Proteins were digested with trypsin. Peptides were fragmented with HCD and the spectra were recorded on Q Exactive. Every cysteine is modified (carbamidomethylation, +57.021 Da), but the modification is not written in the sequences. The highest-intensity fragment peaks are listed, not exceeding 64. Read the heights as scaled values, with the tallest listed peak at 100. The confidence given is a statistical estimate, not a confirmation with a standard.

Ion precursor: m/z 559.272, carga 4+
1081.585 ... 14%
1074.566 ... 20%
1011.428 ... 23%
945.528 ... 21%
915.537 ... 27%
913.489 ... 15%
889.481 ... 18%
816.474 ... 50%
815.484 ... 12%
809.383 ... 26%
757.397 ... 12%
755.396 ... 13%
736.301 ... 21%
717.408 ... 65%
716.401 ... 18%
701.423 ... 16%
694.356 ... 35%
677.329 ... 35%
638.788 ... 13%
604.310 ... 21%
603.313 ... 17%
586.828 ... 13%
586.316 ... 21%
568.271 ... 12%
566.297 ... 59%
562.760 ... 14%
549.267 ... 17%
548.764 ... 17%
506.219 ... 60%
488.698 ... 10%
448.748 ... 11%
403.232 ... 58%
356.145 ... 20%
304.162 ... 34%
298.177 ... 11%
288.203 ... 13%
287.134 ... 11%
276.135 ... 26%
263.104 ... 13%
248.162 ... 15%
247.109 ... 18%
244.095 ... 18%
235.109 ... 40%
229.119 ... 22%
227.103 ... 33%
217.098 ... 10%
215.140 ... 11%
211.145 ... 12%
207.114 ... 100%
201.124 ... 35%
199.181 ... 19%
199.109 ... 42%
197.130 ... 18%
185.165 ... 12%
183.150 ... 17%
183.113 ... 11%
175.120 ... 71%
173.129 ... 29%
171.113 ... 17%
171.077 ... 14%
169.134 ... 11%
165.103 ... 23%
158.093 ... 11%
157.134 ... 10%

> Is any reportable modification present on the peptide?
Nope.

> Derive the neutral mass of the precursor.
First m/z − 1.00728, then × 4: 2233.059 Da.

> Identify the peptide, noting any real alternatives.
{"FQSSHHATDITSLDQYVER": "confident, 99%"}

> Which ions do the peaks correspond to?
y1-17 158.09, y1 175.12, b2 276.14, y2-17 287.13, y2 304.16, y3 403.23, b9(2+) 506.22, y4-17 549.27, b10(2+) 562.76, y4 566.30, y10-18(2+) 603.31, y5-17 677.33, y5 694.36, y6 809.38, b9 1011.43